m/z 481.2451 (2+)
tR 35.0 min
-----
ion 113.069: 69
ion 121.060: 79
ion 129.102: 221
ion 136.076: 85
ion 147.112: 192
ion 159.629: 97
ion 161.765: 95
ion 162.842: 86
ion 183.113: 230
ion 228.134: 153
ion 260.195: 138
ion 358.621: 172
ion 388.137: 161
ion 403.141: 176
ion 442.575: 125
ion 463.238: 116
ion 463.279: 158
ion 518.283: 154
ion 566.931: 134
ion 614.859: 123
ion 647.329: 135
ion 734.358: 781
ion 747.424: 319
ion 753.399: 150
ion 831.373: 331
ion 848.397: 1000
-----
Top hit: INSEEEIK
Confidence in the match: high
Mods: none
Order not fixed by the main ion series: none
Labelled peaks:
129.10,y1-18
147.11,y1
228.13,b2
260.20,y2
388.14,int(EEE)
518.28,y4
647.33,y5
734.36,y6
831.37,y7-17
848.40,y7

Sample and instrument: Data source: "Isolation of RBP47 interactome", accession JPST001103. This sample is of Arabidopsis thaliana origin. The study asks whether the stress granule protein TSN acts as a scaffold for stress granule composition in Arabidopsis. GFP-RBP47 protein complexes were immunoprecipitated from leaves of wild-type and tsn1 tsn2 double knockout plants under normal (23°C) or heat stress (39°C, 60 min) conditions. Free-GFP plants were the control, with two biological replicates. Sample details: material: leaf; extract: anti-GFP immunoprecipitate, on-bead tryptic digest. Digestion was done with trypsin. The mass spectrometer used for acquisition was LTQ Orbitrap.